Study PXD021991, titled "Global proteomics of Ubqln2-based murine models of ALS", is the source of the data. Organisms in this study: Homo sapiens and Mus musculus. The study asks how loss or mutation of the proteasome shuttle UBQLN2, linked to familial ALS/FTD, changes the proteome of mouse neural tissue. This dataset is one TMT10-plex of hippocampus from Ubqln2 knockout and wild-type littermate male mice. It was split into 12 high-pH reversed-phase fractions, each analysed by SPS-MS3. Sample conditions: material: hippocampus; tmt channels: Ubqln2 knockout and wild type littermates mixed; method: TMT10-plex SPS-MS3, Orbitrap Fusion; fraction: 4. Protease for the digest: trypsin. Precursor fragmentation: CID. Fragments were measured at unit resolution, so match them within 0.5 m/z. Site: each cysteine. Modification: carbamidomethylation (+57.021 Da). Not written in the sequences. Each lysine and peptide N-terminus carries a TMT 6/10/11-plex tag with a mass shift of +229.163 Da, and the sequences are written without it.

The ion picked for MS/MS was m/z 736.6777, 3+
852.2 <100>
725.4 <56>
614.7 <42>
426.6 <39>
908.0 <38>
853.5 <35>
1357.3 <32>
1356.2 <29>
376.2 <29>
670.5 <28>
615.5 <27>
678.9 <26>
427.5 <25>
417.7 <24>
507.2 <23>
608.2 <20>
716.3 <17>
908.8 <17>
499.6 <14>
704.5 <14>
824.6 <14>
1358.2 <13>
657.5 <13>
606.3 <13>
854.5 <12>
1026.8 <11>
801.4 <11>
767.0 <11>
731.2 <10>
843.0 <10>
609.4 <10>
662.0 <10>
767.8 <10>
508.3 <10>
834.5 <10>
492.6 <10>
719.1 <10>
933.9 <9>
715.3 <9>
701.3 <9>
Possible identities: {"DMCSFDNEQPFTMK": "90%"}
PTMs: only the fixed ones
Bonds covered: 5 of 13
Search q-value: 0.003
Source protein: Protein kinase C iota type (Prkci, Q62074)
Residues: 56-69
Protein's organism: Mus musculus
Residues the ladder does not order: D1-E8, P10-F11
Peak annotations: 376.2 (y1), 426.6 (y5^2), 507.2 (y2), 508.3 (y2 M+1), 608.2 (y3), 614.7 (b8^2), 678.9 (b9^2), 852.2 (y5 or b5-H2O), 908.0 (b13-H2O^2)